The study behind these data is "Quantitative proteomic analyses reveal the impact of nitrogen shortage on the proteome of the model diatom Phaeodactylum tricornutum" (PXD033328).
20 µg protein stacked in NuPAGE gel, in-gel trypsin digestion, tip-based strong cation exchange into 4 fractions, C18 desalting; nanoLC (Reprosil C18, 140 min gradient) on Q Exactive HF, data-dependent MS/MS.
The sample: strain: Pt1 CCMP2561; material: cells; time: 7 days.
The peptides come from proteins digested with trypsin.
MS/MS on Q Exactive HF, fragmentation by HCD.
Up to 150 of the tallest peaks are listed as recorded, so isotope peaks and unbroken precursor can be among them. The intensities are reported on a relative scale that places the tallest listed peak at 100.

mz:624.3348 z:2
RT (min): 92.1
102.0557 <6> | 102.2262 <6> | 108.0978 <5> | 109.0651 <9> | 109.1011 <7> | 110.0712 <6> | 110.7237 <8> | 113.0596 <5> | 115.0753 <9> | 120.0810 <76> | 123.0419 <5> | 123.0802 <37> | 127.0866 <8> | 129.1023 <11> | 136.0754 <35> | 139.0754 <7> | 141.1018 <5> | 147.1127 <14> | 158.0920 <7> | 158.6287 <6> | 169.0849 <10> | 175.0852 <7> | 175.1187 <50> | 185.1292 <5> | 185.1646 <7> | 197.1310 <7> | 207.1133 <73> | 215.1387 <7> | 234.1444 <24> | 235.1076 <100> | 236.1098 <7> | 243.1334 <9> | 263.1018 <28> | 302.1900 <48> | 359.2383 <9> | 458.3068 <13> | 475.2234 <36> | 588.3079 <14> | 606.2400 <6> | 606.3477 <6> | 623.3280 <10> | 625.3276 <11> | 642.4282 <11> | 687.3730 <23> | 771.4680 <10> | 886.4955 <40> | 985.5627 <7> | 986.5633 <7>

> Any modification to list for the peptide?
None.

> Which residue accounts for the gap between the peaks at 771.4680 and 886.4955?
Measured gap 115.0275 versus residue mass 115.0269: a match to aspartate (D).

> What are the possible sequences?
#1 DFVDEAIVAIR | 99%

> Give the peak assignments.
a2 = 235.1076, imm. F = 120.0810, y1 = 175.1187, y8 = 886.4955, b2 = 263.1018, y4 = 458.3068, y6 = 642.4282, y7 = 771.4680, y3 = 359.2383, y9 = 985.5627, y1-NH3 = 158.0920, y9 iso1 = 986.5633, a2 iso1 = 236.1098, b5 = 606.2400, imm. E = 102.0557, int. AI = 185.1292

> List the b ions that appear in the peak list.
b2 and b5.